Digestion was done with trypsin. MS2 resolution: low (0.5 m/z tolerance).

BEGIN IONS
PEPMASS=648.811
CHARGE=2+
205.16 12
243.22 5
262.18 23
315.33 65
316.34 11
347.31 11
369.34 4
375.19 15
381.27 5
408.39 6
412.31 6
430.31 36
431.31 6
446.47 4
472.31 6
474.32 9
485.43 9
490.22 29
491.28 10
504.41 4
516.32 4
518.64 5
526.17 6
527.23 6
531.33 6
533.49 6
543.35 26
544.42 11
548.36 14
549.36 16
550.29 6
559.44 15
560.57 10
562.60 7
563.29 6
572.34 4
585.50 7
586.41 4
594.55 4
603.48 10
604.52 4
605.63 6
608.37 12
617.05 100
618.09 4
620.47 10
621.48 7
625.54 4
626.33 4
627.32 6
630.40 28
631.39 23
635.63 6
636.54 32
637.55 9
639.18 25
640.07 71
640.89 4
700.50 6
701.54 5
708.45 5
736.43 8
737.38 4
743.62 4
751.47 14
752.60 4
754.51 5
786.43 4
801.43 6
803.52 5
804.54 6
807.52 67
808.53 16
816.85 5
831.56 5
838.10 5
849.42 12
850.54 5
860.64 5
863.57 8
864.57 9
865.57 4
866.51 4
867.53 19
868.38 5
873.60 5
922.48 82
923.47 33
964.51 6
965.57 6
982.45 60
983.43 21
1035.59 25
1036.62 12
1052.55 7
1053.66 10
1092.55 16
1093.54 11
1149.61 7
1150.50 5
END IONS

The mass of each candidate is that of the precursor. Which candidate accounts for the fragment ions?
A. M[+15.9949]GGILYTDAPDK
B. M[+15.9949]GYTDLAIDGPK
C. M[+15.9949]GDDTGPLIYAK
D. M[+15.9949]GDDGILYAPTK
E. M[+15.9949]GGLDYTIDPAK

Answer: E (M[+15.9949]GGLDYTIDPAK). Looking at matched b and y ions, we get 12 for A, 5 for B, 7 for C, 6 for D and 16 for E.

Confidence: confident, 99%
Annotated peaks: 205.16 -> b2, 262.18 -> b3, 315.33 -> y3, 347.31 -> a4, 375.19 -> b4, 412.31 -> y4-H2O, 430.31 -> y4, 431.31 -> y4 iso1, 472.31 -> b5-H2O, 490.22 -> b5, 491.28 -> b5 iso1, 543.35 -> y5, 544.42 -> y5 iso1, 640.07 -> precursor-H2O²⁺, 736.43 -> b7-H2O, 737.38 -> b7-H2O iso1, 807.52 -> y7, 808.53 -> y7 iso1, 849.42 -> b8-H2O, 850.54 -> b8-H2O iso1, 867.53 -> b8, 868.38 -> b8 iso1, 922.48 -> y8, 923.47 -> y8 iso1, 964.51 -> b9-H2O, 982.45 -> b9, 983.43 -> b9 iso1, 1035.59 -> y9, 1036.62 -> y9 iso1, 1092.55 -> y10, 1093.54 -> y10 iso1, 1149.61 -> y11